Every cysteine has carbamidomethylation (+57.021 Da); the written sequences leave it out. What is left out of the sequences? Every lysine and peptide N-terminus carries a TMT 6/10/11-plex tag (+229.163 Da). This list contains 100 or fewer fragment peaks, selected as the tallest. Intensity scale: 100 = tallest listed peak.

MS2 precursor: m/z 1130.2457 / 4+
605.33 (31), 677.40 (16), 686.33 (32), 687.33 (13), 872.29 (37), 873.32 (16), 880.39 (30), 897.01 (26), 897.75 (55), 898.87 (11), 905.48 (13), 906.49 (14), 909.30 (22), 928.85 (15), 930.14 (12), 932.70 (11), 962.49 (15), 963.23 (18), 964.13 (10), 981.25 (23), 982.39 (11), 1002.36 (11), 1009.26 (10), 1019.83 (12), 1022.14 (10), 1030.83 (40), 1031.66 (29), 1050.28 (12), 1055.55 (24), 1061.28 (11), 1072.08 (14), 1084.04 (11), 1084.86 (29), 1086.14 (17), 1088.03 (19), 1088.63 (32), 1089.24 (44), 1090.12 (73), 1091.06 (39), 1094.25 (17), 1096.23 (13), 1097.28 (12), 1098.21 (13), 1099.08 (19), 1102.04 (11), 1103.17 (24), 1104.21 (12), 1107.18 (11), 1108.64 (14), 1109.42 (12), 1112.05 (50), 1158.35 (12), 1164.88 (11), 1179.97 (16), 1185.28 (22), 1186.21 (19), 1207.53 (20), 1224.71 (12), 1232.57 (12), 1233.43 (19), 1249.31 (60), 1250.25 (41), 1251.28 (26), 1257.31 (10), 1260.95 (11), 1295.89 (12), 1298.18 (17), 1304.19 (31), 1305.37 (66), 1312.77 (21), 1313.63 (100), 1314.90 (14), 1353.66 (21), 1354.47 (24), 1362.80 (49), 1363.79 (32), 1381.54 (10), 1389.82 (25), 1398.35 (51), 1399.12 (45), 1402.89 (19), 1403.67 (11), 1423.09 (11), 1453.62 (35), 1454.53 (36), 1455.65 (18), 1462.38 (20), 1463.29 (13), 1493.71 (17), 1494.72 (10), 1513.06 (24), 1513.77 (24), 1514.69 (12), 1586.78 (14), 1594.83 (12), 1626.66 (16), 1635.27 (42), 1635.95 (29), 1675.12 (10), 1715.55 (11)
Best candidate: LQSGAWGCCPFTQAVCCEDHIHCCPAGFTCDTQK picked at isotope +1, probability 55%; or LQSGAWGCCPFTQ(deam)AVCCEDHIHCCPAGFTCDTQK, probability 20%; or other, probability 25%
Either deamidation, or the instrument picked a heavier isotope.
Ion assignments (best match):
* 605.33 = y(3)
* 677.40 = y(10) 2+
* 686.33 = b(5)
* 687.33 = b(5) iso1
* 872.29 = b(6)
* 873.32 = b(6) iso1
* 880.39 = y(5)
* 962.49 = y(14) 2+
* 981.25 = y(6)
* 982.39 = y(6) iso1
* 1030.83 = y(15) 2+
* 1088.63 = y(16) 2+
* 1089.24 = b(8)
* 1090.12 = y(25) 3+
* 1107.18 = b(17) 2+
* 1185.28 = y(8)
* 1186.21 = y(8) iso1
* 1249.31 = b(9)
* 1250.25 = b(9) iso1
* 1353.66 = y(10) or y(20)-H2O 2+
* 1362.80 = y(20) 2+
* 1398.35 = y(21) 2+
* 1462.38 = y(22) 2+
* 1493.71 = b(11) or b(23)-H2O 2+
* 1513.77 = y(11)
* 1514.69 = y(11) iso1

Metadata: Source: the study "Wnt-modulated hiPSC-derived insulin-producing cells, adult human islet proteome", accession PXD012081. The material is from Homo sapiens. Conditions of this sample: run type: fraction series; material: hiPSC-derived pancreatic endocrine cells and adult pancreatic islets (mixed in TMT pool); extract: basic pH reversed-phase peptide fraction. The digest was prepared with trypsin. Instrument and fragmentation method: Orbitrap Fusion, CID. Fragment m/z values are accurate only to about 0.5.